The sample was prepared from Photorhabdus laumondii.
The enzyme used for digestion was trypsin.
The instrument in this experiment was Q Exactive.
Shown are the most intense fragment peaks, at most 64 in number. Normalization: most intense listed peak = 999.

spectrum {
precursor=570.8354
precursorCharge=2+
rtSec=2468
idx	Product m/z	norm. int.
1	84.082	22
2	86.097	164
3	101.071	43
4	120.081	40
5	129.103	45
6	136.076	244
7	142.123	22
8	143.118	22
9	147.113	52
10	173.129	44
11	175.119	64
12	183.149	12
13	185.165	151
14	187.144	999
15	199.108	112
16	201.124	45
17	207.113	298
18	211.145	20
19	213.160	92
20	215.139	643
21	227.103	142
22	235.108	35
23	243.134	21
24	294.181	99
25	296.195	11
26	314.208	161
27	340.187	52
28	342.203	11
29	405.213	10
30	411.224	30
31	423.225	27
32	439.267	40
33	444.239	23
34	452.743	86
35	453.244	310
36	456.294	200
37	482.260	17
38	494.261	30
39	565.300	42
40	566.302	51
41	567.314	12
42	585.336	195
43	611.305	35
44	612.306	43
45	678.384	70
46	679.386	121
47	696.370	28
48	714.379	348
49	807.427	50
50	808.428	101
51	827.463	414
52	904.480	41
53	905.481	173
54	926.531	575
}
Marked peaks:
y1 175.12
y4 456.29
y5 585.34
y6 714.38
y7 827.46
y8 926.53
b2 215.14
b3 314.21
y4-NH3 439.27
y6-H2O 696.37
b3-H2O 296.20
a2 187.14
internal PL-CO 183.15
internal IV-CO 185.17
internal EP-CO 199.11
internal PL 211.15
internal IV 213.16
internal EP 227.10
internal LE 243.13
internal EPL 340.19
internal VLE 342.20
internal EPLA 411.22
immonium L/I 86.10
Match: TIVLEEPLAR
Chance of being right: 0.99
Modifications: none | Theoretical neutral mass: 1139.6550 Da | Error: +1.1 ppm | Matched intensity: 67% | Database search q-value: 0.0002 | Source protein: Phage tail assembly protein (GPY51_16890, A0A6L9JNR5) | Protein positions: 14-23 | Precursor neutral mass: 1139.656 Da | Stretches of unproven order: T1-I2, P7-A9
Probable second peptide in the scan: AYPELAAEFK, charge 2, m/z 569.79; its peaks: y1 147.11, b2 235.11, y2 294.18, y3 423.23, y4 494.26, y5 565.30, y6 678.38, y7 807.43, y8 904.48